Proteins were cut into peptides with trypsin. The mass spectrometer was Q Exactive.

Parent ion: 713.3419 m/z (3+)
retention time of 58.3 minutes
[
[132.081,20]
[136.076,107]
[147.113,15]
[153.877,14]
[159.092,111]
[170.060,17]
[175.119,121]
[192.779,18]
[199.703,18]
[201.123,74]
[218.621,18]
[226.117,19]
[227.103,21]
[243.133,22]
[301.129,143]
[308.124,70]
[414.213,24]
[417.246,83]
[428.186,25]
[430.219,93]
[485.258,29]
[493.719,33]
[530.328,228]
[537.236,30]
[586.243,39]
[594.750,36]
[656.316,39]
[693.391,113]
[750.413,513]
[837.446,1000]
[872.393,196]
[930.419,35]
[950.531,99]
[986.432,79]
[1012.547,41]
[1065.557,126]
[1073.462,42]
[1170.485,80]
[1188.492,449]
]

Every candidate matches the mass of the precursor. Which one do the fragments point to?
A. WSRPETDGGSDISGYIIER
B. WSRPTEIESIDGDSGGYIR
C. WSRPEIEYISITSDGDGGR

Answer: A, WSRPETDGGSDISGYIIER. b and y ion matches: 17 for A, 2 for B and 3 for C.

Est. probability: 99%
Ion assignments: {"837.446": "y7", "750.413": "y6", "1188.492": "b11", "530.328": "y4", "872.393": "b7", "1065.557": "y9", "175.119": "y1", "693.391": "y5", "159.092": "immonium W", "136.076": "immonium Y", "950.531": "y8", "430.219": "b3", "417.246": "y3", "1170.485": "b11-H2O", "986.432": "b9", "201.123": "internal-IS", "308.124": "internal-SGY", "1073.462": "b10", "656.316": "b5", "594.750": "b11++", "493.719": "b9++", "537.236": "b10++", "428.186": "b7-NH3++", "243.133": "internal-IE", "227.103": "internal-PE"}